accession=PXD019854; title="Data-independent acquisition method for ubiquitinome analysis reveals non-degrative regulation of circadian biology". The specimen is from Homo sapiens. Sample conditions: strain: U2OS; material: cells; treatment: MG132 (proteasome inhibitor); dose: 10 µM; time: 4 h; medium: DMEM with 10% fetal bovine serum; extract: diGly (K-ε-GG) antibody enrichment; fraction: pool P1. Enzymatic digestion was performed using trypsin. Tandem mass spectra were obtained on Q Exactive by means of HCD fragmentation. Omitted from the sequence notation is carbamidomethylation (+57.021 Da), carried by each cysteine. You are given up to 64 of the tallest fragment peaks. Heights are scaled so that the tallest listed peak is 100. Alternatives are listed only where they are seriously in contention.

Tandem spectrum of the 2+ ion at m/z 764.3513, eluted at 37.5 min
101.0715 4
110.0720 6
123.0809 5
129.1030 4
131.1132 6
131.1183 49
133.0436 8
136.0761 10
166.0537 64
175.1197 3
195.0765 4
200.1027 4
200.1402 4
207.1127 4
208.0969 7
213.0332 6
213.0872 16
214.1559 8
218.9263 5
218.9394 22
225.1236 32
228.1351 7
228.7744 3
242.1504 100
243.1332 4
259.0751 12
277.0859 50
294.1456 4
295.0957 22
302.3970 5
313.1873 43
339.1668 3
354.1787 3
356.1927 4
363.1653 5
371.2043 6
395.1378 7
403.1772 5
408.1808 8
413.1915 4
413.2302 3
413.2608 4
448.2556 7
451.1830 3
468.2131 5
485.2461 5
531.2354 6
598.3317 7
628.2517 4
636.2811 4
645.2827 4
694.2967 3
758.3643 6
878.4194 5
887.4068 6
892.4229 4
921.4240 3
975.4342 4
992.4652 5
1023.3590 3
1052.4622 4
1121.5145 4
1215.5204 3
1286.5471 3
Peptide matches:
* LQAYCK(gg)QNLEM(ox) 0.98
Monoisotopic mass: 1526.6857 Da; Precursor mass error: +1.5 ppm; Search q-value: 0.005; Protein: Leucine-zipper-like transcriptional regulator 1 (LZTR1, Q8N653); Location: 756-766; Protein's organism: Homo sapiens; Precursor neutral mass: 1526.688 Da; Termini: one end was not made by the enzyme
Peaks accounted for:
166.0537 → y1 +M(ox)
295.0957 → y2 +E
408.1808 → y3 +L
892.4229 → y6 +K(gg)QN
1052.4622 → y7 +C
1215.5204 → y8 +Y
1286.5471 → y9 +A
242.1504 → b2 +LQ
313.1873 → b3 +A
636.2811 → b5 +YC
878.4194 → b6 +K(gg)
277.0859 → y2-18
225.1236 → b2-17
214.1559 → a2
200.1027 → int. QA
200.1402 → int. NL-28
228.1351 → int. NL
243.1332 → int. LE
356.1927 → int. QNL
363.1653 → int. QAY
371.2043 → int. K(gg)Q
395.1378 → int. AYC
403.1772 → int. CK(gg)
485.2461 → int. K(gg)QN
531.2354 → int. CK(gg)Q
598.3317 → int. K(gg)QNL
645.2827 → int. CK(gg)QN
694.2967 → int. YCK(gg)Q
101.0715 → immonium Q
133.0436 → immonium C(cam)
136.0761 → immonium Y